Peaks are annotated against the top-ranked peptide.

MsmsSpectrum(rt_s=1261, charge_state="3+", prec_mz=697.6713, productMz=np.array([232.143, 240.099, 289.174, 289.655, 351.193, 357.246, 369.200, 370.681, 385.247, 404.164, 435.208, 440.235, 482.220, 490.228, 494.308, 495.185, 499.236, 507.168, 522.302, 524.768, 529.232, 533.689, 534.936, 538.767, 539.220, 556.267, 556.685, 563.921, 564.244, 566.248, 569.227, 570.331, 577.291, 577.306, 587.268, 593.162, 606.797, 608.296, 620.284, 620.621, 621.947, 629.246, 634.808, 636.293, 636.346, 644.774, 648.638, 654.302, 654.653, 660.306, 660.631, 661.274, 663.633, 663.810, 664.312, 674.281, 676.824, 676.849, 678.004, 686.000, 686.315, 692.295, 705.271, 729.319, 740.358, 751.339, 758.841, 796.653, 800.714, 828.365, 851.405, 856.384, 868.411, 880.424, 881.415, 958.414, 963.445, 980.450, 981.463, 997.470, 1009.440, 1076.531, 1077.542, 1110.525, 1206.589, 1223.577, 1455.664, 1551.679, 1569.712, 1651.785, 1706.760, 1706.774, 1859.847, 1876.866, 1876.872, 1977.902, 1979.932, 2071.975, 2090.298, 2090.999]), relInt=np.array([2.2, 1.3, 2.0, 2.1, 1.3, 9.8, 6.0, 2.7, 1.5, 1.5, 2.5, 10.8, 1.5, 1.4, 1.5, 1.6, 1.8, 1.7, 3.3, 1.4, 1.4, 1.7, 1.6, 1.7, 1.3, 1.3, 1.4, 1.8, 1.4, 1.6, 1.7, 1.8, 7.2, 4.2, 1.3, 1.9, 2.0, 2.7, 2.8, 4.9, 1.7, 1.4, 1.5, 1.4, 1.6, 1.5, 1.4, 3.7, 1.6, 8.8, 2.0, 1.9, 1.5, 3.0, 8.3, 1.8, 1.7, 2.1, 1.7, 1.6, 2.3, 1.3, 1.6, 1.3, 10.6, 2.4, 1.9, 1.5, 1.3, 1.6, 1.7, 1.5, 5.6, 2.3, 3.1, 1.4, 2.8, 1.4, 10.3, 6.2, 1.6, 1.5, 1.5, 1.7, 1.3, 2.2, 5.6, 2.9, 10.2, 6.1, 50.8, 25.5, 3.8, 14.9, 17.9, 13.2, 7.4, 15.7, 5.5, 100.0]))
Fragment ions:
- 232.143: y2+
- 369.200: y3+
- 370.681: y6++
- 385.247: b4+
- 440.235: y4+
- 490.228: y8-H2O++
- 494.308: a5+
- 499.236: y8++
- 522.302: b5+
- 538.767: b10-H2O++
- 577.291: y5+
- 636.346: b6+
- 663.810: y11++
- 740.358: y6+
- 851.405: y7-NH3+
- 868.411: y7+
- 880.424: b8+
- 963.445: b9-H2O+
- 980.450: y8-NH3+
- 981.463: b9+
- 997.470: y8+
- 1076.531: b10-H2O+
- 1077.542: b10-NH3+
- 1110.525: y9+
- 1223.577: b11+
- 1455.664: y12+
- 1551.679: y13-H2O+
- 1569.712: y13+
- 1651.785: b14+
- 1706.760: y14+
- 1859.847: b16+
- 1876.866: y16+
- 1977.902: y17+
- 2090.999: p+
Proposed peptide: LTGIHNEDTIEQYHAHGR
Reliability: 99%
Alternative assignments: -
PTMs: none
Chemical formula: C89H135N29O30
Theoretical neutral mass: 2089.9930 Da
Share of listed intensity explained: 59%
Source protein: Argininosuccinate synthase (argG, Q8X9M0)
Protein's organism: Escherichia coli
Measured neutral mass: 2089.992 Da
Peptide ends: one end was not made by the enzyme
Stretches of unproven order: G3-I4, G17-R18

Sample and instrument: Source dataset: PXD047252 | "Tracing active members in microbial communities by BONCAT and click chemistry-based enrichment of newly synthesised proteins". Organisms in this study: Saccharomyces cerevisiae and Escherichia coli str. K-12 substr. W3110. Conditions of this sample: extract: newly synthesised protein eluate (amino acid-blocked streptavidin beads). The enzyme used for digestion was trypsin. Mass spectrometer: Bruker Daltonics timsTOF series.